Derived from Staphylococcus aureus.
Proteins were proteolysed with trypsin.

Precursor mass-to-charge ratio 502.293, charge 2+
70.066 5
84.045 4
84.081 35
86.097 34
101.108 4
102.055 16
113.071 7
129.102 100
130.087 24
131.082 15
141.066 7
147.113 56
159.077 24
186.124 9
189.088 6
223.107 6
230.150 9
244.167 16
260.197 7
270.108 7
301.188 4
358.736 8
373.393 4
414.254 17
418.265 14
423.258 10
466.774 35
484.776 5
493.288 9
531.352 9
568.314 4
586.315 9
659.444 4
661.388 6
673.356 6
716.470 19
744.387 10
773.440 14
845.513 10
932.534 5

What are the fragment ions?
imm. E-18 (84.045), imm. K-17 (84.081), imm. L/I (86.097), imm. K (101.108), imm. E (102.055), y1-18 (129.102), y1-17 (130.087), a2 (131.082), b2-18 (141.066), y1 (147.113), b2 (159.077), internal GK (186.124), y2 (260.197), b3-18 (270.108), y7^2+ (358.736), y8-18^2+ (414.254), y4 (418.265), y8^2+ (423.258), y9^2+ (466.774), precursor-18^2+ (493.288), y5 (531.352), b6-18 (568.314), b6 (586.315), y6 (659.444), b7 (673.356), y7 (716.470), b8 (744.387), y8 (845.513), y9 (932.534)

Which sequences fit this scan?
{"ASEGKISAIK": 0.99}

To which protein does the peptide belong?
CTP synthase (pyrG, P65923), residues 360 to 369.

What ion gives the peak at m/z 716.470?
The annotation at m/z 716.470 is y7, which stands for the last 7 residues (GKISAIK), charge 1+.

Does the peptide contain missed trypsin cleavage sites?
Yes, 1: after K5.

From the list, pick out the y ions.
y1, y2, y4, y5, y6, y7, y8 and y9.